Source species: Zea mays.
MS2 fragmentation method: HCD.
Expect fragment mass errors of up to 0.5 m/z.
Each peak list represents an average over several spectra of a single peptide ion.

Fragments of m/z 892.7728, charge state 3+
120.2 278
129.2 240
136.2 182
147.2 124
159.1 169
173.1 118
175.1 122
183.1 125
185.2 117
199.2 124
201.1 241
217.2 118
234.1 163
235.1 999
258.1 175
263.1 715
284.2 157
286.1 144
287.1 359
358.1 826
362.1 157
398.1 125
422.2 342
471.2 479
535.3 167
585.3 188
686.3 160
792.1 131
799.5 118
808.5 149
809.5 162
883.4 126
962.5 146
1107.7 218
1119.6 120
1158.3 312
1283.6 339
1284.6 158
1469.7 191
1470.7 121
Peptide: DFVTSQDTSLLSVGTYYLTHVDSK
Chance of being right: 99%
Molecular formula: C119H182N28O42 | Theoretical neutral mass: 2675.2966 Da | Explained intensity: 53% | Cleavages seen: 13 of 23 | Residues the ladder does not order: D1-F2, S5-L10, S12-V13, G14-Y16, H20-V21
Ions assigned:
120.2 imm F
136.2 imm Y
147.2 y1
175.1 y3 2+
217.2 y2-NH3
234.1 y2
235.1 a2
263.1 b2
362.1 b3
585.3 y5
686.3 y6
792.1 y14 2+
799.5 y7
962.5 y8
1107.7 y20 2+
1158.3 y21 2+
1283.6 y11
1284.6 y11 iso1
1469.7 y13
1470.7 y13 iso1